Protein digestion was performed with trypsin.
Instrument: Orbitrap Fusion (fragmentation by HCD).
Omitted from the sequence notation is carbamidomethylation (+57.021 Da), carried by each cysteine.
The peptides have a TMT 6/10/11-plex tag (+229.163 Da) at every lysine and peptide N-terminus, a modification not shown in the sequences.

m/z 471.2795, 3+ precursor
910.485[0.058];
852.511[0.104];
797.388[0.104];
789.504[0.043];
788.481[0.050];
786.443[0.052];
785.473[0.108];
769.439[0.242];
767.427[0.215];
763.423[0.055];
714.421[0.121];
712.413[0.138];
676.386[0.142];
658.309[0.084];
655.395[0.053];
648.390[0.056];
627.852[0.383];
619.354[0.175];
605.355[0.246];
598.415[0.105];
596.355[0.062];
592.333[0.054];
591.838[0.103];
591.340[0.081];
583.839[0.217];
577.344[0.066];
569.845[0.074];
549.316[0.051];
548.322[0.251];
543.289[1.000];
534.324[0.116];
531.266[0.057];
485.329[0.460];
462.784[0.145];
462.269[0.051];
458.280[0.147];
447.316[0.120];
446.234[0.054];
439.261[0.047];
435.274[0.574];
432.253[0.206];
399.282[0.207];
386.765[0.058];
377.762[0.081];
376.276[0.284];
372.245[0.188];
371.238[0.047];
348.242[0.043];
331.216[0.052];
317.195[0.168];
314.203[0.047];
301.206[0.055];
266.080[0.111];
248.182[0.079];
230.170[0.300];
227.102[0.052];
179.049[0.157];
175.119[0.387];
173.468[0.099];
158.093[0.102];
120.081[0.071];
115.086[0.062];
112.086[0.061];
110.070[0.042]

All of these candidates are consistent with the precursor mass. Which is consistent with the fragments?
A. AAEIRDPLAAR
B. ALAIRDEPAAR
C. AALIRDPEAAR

C.

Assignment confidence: very strong, 99%
What each peak is:
y1: 175.119
y3: 317.195
y4: 446.234
y5: 543.289
y6: 658.309
b1: 301.206
b2: 372.245
b3: 485.329
b4: 598.415
b5²⁺: 377.762
b6²⁺: 435.274
b8²⁺: 548.322
b9²⁺: 583.839
b10²⁺: 619.354
y1-NH3: 158.093
y7-NH3: 797.388
y8-NH3: 910.485
b6-NH3: 852.511
int. PE: 227.102
imm(R-NH3): 112.086
intact tag: 230.170